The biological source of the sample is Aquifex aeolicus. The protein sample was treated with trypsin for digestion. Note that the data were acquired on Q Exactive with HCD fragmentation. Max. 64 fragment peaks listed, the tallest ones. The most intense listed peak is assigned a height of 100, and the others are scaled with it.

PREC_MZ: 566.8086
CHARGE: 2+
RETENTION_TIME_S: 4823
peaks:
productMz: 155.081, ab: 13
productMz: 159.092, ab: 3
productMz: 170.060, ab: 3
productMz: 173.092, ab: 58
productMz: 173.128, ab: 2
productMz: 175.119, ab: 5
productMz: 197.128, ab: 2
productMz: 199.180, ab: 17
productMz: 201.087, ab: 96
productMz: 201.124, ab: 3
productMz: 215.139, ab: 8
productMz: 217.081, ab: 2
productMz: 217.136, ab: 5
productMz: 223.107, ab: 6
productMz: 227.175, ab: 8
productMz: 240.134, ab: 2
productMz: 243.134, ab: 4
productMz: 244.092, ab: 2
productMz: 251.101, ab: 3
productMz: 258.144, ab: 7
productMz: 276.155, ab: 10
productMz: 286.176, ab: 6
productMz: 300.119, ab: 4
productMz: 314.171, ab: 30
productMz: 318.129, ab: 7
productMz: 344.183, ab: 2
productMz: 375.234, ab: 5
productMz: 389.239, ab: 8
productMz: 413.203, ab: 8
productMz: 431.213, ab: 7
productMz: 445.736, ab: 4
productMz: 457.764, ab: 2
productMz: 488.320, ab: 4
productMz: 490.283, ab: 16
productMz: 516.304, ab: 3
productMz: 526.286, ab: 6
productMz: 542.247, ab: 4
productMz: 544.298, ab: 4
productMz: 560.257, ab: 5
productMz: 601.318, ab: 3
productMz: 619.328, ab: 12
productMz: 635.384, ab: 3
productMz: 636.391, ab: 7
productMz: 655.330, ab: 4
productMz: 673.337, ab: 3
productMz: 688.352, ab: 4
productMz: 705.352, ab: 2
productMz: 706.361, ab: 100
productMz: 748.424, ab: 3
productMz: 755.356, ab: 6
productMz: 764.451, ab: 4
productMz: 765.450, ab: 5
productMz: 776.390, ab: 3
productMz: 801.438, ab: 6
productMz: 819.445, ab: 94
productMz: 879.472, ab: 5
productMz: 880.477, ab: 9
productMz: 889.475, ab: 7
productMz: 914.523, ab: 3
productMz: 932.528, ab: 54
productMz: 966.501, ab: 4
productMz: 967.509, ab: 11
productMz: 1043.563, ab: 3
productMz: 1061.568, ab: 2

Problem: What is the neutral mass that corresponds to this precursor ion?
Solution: 1131.603 Da. Working: subtract the proton mass 1.00728 from the m/z, then multiply by 2.

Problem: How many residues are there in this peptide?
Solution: Peptide length = 10 residues.

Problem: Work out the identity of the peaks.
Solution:
276.16 y2
389.24 y3
490.28 y4
619.33 y5
706.36 y6
819.45 y7
932.53 y8
1061.57 y9
201.09 b2
314.17 b3
258.14 y2-H2O
601.32 y5-H2O
688.35 y6-H2O
801.44 y7-H2O
914.52 y8-H2O
457.76 y8-H2O 2+
1043.56 y9-H2O
173.09 a2
286.18 a3
173.13 int LS-CO
197.13 int TL-H2O
199.18 int IL-CO
201.12 int LS
215.14 int TL
217.08 int SE
227.18 int IL
243.13 int EI
300.12 int SET-H2O
318.13 int SET
344.18 int ETL
431.21 int LSET

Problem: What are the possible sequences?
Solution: AEILSETLEK
How sure: almost certain
Runners-up: none close

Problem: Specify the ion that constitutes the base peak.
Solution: m/z 706.361 = y6; the last 6 residues (SETLEK), charge 1+.

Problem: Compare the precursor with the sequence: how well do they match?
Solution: Theoretical m/z = 566.8084, thus error = +0.3 ppm.

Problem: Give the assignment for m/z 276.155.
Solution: Assignment for m/z 276.155: y2, i.e. the last 2 residues (EK), charge 1+.

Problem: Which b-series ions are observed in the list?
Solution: b2 and b3.